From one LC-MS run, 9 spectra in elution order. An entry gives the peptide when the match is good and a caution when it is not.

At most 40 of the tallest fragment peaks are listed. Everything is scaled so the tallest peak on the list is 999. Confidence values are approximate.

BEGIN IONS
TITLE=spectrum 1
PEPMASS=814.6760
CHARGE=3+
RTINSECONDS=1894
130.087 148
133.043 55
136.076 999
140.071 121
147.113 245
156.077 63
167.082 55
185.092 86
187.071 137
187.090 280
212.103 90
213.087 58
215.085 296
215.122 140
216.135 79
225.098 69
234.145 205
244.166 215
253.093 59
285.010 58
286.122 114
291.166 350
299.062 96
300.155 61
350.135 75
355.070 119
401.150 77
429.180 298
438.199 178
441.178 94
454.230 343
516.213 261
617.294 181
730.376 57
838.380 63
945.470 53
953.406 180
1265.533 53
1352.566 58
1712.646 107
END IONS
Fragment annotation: 147.113 (y1); 234.145 (y2); 291.166 (y3); 454.230 (y4); 617.294 (y5); 730.376 (y6); 945.470 (y9); 1265.533 (y11); 1352.566 (y12); 429.180 (b4); 516.213 (b5); 838.380 (b8); 953.406 (b9); 1712.646 (b16); 130.087 (y1-NH3); 216.135 (y2-H2O); 167.082 (int SP-H2O); 185.092 (int SP); 225.098 (int HS); 253.093 (int DH); 438.199 (int PPQD); 133.043 (imm C(cam)); 136.076 (imm Y)
Call: M[+15.9949]LAD[-18.0106]SPPQDHSC[+57.0215]C[+57.0215]SGALYYGSK
Confidence: favoured, 70%
Alternative assignments: M[+15.9949]LADS[-18.0106]PPQDHSC[+57.0215]C[+57.0215]SGALYYGSK, outside chance, 10%; M[+15.9949]LADSPPQD[-18.0106]HSC[+57.0215]C[+57.0215]SGALYYGSK, outside chance, 5%
Organism: Equus caballus

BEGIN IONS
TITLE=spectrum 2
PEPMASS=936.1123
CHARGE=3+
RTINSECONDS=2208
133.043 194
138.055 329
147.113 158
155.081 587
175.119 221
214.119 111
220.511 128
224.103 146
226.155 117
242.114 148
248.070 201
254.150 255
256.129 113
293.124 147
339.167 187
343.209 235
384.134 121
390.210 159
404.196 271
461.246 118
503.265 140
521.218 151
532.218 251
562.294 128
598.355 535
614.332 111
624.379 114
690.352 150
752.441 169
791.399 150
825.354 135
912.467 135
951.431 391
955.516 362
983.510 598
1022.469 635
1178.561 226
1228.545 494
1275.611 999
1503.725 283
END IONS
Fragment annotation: 175.119 (y1); 390.210 (y4); 461.246 (y5); 562.294 (y6); 690.352 (y7); 791.399 (y8); 951.431 (y9); 1022.469 (y10); 1178.561 (y12); 1275.611 (y13); 343.209 (b3); 624.379 (b6); 752.441 (b7); 912.467 (b8); 983.510 (b9); 955.516 (a9); 155.081 (int PG); 224.103 (int PGS-H2O); 242.114 (int PGS); 248.070 (int SC[+57.0215]); 254.150 (int PGV); 133.043 (imm C(cam))
Call: SVRPLAQC[+57.0215]APGSC[+57.0215]FPGVAC[+57.0215]TQTASGAR
Confidence: secure, 99%
Modified residues: carbamidomethylation on C8, carbamidomethylation on C13 and carbamidomethylation on C19
Share of listed intensity explained: 63%
Organism: Equus caballus
Peptide ends: one end was not made by the enzyme
Residues whose order the peaks leave open: S1-R3, P4-A6, P10-F14, G16-V17, S24-A26

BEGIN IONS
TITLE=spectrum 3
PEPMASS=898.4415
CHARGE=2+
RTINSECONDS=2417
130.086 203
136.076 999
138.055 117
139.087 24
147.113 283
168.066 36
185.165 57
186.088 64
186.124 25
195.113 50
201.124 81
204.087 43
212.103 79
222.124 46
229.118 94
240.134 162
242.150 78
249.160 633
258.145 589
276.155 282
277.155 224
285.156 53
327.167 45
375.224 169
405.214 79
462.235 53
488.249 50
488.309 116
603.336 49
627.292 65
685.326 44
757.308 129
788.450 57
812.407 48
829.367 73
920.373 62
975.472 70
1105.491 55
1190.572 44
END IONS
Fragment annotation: 147.113 (y1); 276.155 (y2); 375.224 (y3); 488.309 (y4); 627.292 (y5); 812.407 (y7); 975.472 (y8); 277.155 (b2); 405.214 (b3); 130.086 (y1-NH3); 258.145 (y2-H2O); 249.160 (a2); 186.124 (int GK); 201.124 (int TV); 229.118 (int VE); 242.150 (int LQ); 136.076 (imm Y)
Call: YLQTVTDYGKDLVEK + an aluminium ion in place of three protons (+23.958 Da) (site open)
Confidence: probable, 90%
Organism: Equus caballus

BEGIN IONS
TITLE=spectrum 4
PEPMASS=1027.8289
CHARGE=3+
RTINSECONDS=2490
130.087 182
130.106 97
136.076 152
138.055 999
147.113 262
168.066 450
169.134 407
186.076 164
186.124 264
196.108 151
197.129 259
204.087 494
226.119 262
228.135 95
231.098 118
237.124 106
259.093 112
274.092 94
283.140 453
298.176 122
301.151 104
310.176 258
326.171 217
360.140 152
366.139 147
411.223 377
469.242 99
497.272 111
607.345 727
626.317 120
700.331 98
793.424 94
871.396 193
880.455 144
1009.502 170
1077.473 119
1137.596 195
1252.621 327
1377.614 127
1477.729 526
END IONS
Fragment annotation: 147.113 (y1); 310.176 (y2); 411.223 (y3); 607.345 (y5); 793.424 (y6); 880.455 (y7); 1009.502 (y8); 1137.596 (y9); 1252.621 (y10); 1477.729 (y12); 301.151 (b3); 497.272 (b5); 626.317 (b6); 1377.614 (b13); 130.087 (y1-NH3); 283.140 (b3-H2O); 169.134 (int PV-CO); 186.124 (int GK); 197.129 (int PV); 226.119 (int QP); 228.135 (int VQ); 231.098 (int TE); 259.093 (int EE); 298.176 (int PVT); 326.171 (int PVE); 360.140 (int TEE); 469.242 (int PQN[+0.9840]K); 136.076 (imm Y)
Call: DGKPVESGFTTEEVQPQN[+0.9840]KESWPVTYK
Confidence: probable, 90%
Modified residues: deamidation on N18
Share of listed intensity explained: 67%
Organism: Equus caballus
Residues whose order the peaks leave open: D1-K3, P4-V5, S7-E13, V14-Q15, P16-Q17, P23-V24

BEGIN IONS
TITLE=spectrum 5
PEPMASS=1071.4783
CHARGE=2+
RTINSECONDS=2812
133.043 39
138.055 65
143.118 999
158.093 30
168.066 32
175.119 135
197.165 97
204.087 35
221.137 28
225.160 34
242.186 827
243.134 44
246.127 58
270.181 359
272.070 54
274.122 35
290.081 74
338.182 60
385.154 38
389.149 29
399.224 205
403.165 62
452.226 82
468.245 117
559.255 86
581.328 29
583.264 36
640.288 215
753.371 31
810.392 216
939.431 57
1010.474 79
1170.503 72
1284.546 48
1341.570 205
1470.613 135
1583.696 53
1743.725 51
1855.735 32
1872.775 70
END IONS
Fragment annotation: 175.119 (y1); 338.182 (y2); 452.226 (y3); 583.264 (y4); 640.288 (y5); 753.371 (y6); 810.392 (y7); 939.431 (y8); 1010.474 (y9); 1170.503 (y10); 1284.546 (y11); 1341.570 (y12); 1470.613 (y13); 1583.696 (y14); 1743.725 (y15); 1872.775 (y16); 270.181 (b2); 399.224 (b3); 559.255 (b4); 158.093 (y1-NH3); 1855.735 (y16-NH3); 143.118 (a1); 242.186 (a2); 243.134 (int LE); 246.127 (int C[+57.0215]L-CO); 272.070 (int EC[+57.0215]-H2O); 274.122 (int C[+57.0215]L); 290.081 (int EC[+57.0215]); 385.154 (int EC[+57.0215]L-H2O); 389.149 (int VEC[+57.0215]); 403.165 (int EC[+57.0215]L); 133.043 (imm C(cam))
Call: [+57.0215]-LVEC[+57.0215]LEGNC[+57.0215]AEGLGMNYR
Confidence: favoured, 65%

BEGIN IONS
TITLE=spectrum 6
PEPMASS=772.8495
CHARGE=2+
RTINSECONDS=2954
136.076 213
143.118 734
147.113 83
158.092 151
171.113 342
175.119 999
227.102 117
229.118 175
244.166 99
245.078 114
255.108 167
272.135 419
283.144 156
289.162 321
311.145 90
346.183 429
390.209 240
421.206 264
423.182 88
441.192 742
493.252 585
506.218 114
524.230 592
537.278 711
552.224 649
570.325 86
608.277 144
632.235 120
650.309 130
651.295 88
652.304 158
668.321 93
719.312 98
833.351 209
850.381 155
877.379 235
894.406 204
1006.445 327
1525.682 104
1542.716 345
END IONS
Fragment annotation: 175.119 (y1); 289.162 (y2); 390.209 (y3); 537.278 (y4); 652.304 (y5); 894.406 (y7); 171.113 (b2); 423.182 (b4); 552.224 (b5); 651.295 (b6); 158.092 (y1-NH3); 272.135 (y2-NH3); 877.379 (y7-NH3); 143.118 (a2); 524.230 (a5); 229.118 (int EV)
Call: GLIDEVNQDFTNR + an aluminium ion in place of three protons (+23.958 Da) (site open)
Confidence: probable, 90%
Organism: Equus caballus

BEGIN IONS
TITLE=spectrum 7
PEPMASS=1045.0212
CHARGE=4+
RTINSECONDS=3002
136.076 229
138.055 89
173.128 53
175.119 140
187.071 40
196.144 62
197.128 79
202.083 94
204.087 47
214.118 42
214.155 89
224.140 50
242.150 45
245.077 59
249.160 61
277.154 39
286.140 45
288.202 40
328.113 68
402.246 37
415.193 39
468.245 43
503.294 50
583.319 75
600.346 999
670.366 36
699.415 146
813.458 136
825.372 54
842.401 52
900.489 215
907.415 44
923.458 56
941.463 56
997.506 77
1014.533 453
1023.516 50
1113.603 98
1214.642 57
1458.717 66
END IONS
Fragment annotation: 175.119 (y1); 288.202 (y2); 402.246 (y3); 503.294 (y4); 600.346 (y5); 699.415 (y6); 813.458 (y7); 900.489 (y8); 1014.533 (y9); 1113.603 (y10); 1214.642 (y11); 1458.717 (y13); 242.150 (b2); 842.401 (b7); 941.463 (b8); 583.319 (y5-NH3); 997.506 (y9-NH3); 224.140 (b2-H2O); 468.245 (b4-NH3); 825.372 (b7-NH3); 923.458 (b8-H2O); 1023.516 (b9-NH3); 214.155 (a2); 187.071 (int GE); 197.128 (int VP); 202.083 (int NS); 214.118 (int NV); 245.077 (int DE); 249.160 (int LY-CO); 277.154 (int LY); 286.140 (int VGE); 415.193 (int VNSN); 136.076 (imm Y)
Call: QLKDNENVVGEYSSELEKHQLYIDETVNSNVPTNIR at M+2
Confidence: probable, 90%
Modified residues: none
Share of listed intensity explained: 91%
Organism: Equus caballus
Residues whose order the peaks leave open: Q1-L2, K3-N7, V9-I23, D24-E25

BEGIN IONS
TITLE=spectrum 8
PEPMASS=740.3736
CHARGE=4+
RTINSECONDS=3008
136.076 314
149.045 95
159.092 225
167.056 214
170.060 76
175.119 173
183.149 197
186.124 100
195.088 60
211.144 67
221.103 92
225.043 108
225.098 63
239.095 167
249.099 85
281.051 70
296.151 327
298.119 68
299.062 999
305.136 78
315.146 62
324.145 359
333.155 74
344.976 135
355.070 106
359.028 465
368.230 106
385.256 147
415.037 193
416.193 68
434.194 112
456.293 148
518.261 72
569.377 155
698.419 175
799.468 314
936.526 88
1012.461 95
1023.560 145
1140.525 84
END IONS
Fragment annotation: 175.119 (y1); 385.256 (y3); 456.293 (y4); 569.377 (y5); 698.419 (y6); 799.468 (y7); 936.526 (y8); 1023.560 (y9); 324.145 (b2); 1012.461 (b8); 1140.525 (b9); 368.230 (y3-NH3); 434.194 (b3-H2O); 296.151 (a2); 183.149 (int PI-CO); 211.144 (int PI); 225.098 (int SH); 315.146 (int WQ); 333.155 (int QFG); 136.076 (imm Y); 159.092 (imm W)
Call: HWQFGQLDQHPIDGYLSHTELAPLR
Confidence: probable, 90%
Modified residues: none
Share of listed intensity explained: 51%
Organism: Equus caballus
Peptide ends: one end was not made by the enzyme
Residues whose order the peaks leave open: H1-W2, Q3-D8, H10-L16, P23-L24

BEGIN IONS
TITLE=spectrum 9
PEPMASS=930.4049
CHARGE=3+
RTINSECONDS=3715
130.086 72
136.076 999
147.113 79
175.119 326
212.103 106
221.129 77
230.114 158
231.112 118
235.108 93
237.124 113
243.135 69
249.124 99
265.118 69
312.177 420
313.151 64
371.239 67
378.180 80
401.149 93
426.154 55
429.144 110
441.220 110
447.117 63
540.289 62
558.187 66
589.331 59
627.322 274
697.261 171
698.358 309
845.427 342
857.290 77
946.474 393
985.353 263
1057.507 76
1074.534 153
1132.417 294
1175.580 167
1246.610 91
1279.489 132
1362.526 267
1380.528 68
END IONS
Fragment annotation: 175.119 (y1); 312.177 (y2); 441.220 (y3); 540.289 (y4); 627.322 (y5); 698.358 (y6); 845.427 (y7); 946.474 (y8); 1074.534 (y9); 1175.580 (y10); 1246.610 (y11); 447.117 (b4); 697.261 (b6); 857.290 (b7); 985.353 (b8); 1132.417 (b9); 1279.489 (b10); 1380.528 (b11); 1057.507 (y9-NH3); 1362.526 (b11-H2O); 212.103 (int TQ-H2O); 221.129 (int FT-CO); 230.114 (int TQ); 231.112 (int FT-H2O); 235.108 (int YA); 237.124 (int TY-CO); 249.124 (int FT); 265.118 (int TY); 426.154 (int HC[+57.0215]Q); 136.076 (imm Y)
Call: C[+39.9949]TDSIHC[+57.0215]QFFTYATQTFASVEHR
Confidence: favoured, 70%

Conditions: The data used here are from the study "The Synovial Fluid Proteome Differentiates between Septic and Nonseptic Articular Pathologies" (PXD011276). The sample was taken from Equus caballus. Sample conditions: material: synovial fluid; health: osteoarthritis; extract: ProteoMiner low-abundance protein enrichment, on-bead tryptic digest. The protein sample was treated with trypsin for digestion. Acquired on Q Exactive.